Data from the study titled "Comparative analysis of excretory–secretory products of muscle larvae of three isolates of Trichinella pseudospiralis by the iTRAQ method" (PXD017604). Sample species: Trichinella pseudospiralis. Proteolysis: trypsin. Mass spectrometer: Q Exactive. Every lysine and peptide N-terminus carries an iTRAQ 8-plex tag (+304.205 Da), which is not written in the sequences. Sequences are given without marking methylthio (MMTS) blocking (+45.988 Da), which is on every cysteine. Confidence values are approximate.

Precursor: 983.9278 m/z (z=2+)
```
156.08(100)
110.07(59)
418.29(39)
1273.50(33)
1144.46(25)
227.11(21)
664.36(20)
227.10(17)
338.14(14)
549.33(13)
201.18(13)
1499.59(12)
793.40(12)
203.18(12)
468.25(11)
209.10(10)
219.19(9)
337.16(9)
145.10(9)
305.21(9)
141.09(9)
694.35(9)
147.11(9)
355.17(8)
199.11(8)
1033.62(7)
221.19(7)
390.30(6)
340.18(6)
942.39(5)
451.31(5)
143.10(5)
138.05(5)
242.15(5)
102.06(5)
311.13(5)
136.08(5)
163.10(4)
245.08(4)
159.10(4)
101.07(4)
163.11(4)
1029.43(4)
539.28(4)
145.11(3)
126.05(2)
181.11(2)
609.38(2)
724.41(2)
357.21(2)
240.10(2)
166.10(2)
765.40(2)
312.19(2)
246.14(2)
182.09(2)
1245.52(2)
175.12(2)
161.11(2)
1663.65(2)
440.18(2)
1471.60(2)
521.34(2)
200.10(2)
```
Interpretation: LMDECSDEPEIQAH
Reliability: high, 99%
Lower-ranked matches: none found
Modified residues: only the fixed ones
Theoretical neutral mass: 1965.8425 Da
Share of listed intensity explained: 75%
Termini: one end was not made by the enzyme
Order not fixed by the main ion series: P9-E10
Assigned peaks: 101.07 [imm. Q], 102.06 [imm. E], 110.07 [imm. H], 156.08 [y(1)], 199.11 [internal EP-CO], 200.10 [internal QA], 209.10 [y(2)-H2O], 227.10 [internal EP], 227.11 [y(2)], 242.15 [internal IQ], 245.08 [internal DE], 337.16 [y(3)-H2O], 338.14 [y(3)-NH3], 340.18 [internal PEI], 355.17 [y(3)], 390.30 [a(1)], 418.29 [b(1)], 468.25 [y(4)], 521.34 [a(2)], 539.28 [internal PEIQA], 549.33 [b(2)], 664.36 [b(3)], 694.35 [y(6)], 793.40 [b(4)], 942.39 [b(5)], 1029.43 [b(6)], 1144.46 [b(7)], 1273.50 [b(8)], 1471.60 [a(10)], 1499.59 [b(10)]